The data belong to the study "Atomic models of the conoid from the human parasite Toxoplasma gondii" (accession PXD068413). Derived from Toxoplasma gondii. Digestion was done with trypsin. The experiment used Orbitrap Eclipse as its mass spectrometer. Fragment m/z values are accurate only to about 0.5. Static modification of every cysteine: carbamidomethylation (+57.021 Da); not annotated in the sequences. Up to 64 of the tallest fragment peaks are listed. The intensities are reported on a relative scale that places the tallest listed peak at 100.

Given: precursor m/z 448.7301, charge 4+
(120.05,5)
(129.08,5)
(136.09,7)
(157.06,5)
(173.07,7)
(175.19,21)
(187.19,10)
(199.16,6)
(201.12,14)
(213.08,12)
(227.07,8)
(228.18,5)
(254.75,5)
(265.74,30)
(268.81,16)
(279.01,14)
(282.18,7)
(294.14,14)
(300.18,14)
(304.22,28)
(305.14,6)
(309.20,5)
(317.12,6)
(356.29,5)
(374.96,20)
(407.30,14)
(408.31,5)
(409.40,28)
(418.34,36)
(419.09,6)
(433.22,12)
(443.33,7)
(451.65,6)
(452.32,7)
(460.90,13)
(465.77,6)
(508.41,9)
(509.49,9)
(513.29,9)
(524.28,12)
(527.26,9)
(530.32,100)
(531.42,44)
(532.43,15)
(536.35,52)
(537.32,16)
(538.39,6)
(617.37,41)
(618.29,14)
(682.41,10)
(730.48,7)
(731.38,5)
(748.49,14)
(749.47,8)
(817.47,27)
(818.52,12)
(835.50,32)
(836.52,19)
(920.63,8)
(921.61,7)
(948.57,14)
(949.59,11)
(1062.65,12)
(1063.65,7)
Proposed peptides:
* RHLEPDSINISPEER	99%
Modifications: none | Formula: C75H122N24O27 | Precursor error: +0.1 ppm | Explained intensity: 71% | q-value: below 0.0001 | Observed mass: 1790.891 Da
What each peak is:
(120.05,5) ?
(129.08,5) a1
(136.09,7) ?
(157.06,5) ?
(173.07,7) ?
(175.19,21) y1
(187.19,10) ?
(199.16,6) ?
(201.12,14) ?
(213.08,12) ?
(227.07,8) ?
(228.18,5) ?
(254.75,5) ?
(265.74,30) y4++
(268.81,16) b4++
(279.01,14) ?
(282.18,7) ?
(294.14,14) b2
(300.18,14) ?
(304.22,28) y2
(305.14,6) ?
(309.20,5) y5++
(317.12,6) ?
(356.29,5) ?
(374.96,20) b6++
(407.30,14) b3
(408.31,5) b3 M+1
(409.40,28) b7-H2O++
(418.34,36) b7++
(419.09,6) ?
(433.22,12) y3
(443.33,7) ?
(451.65,6) ?
(452.32,7) ?
(460.90,13) ?
(465.77,6) b8-H2O++
(508.41,9) ?
(509.49,9) ?
(513.29,9) y4-NH3
(524.28,12) ?
(527.26,9) ?
(530.32,100) y4
(531.42,44) y4 M+1
(532.43,15) ?
(536.35,52) b4
(537.32,16) b4 M+1
(538.39,6) ?
(617.37,41) y5
(618.29,14) y5 M+1
(682.41,10) ?
(730.48,7) y6
(731.38,5) ?
(748.49,14) b6
(749.47,8) b6 M+1
(817.47,27) b7-H2O
(818.52,12) ?
(835.50,32) b7
(836.52,19) b7 M+1
(920.63,8) ?
(921.61,7) ?
(948.57,14) b8
(949.59,11) b8 M+1
(1062.65,12) b9
(1063.65,7) b9 M+1